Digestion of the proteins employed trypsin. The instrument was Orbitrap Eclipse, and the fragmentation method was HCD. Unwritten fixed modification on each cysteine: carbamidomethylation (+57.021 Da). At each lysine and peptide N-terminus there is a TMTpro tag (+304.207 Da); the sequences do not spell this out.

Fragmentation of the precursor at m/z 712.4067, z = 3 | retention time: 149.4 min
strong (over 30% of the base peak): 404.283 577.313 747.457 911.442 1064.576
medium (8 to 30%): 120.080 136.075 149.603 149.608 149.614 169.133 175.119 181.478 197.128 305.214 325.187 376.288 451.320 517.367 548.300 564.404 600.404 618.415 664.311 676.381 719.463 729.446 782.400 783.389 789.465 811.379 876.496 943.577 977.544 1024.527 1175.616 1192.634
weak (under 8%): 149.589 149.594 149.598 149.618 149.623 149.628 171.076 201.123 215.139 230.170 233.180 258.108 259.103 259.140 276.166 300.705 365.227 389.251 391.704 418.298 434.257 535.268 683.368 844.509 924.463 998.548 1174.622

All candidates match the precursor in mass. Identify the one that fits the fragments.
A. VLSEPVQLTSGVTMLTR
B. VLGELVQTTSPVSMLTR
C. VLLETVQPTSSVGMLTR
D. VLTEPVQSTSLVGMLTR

VLTEPVQSTSLVGMLTR (D). Matched b and y ions: 5 for A, 5 for B, 7 for C and 16 for D.

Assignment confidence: 99%
Peak identities:
y1: 175.119
y2: 276.166
y3: 389.251
y5: 577.313
y6: 676.381
y7: 789.465
y8: 876.496
y9: 977.544
y10: 1064.576
y11: 1192.634
b1: 404.283
b2: 517.367
b3: 618.415
b4: 747.457
b5: 844.509
b6: 943.577
y2-NH3: 259.140
y11-H2O: 1174.622
y11-NH3: 1175.616
b3-H2O: 600.404
b4-H2O: 729.446
a1: 376.288
a4: 719.463
int(PV-CO): 169.133
int(PV): 197.128
int(SL): 201.123
int(LT): 215.139
int(PVQ): 325.187
whole tag: 305.214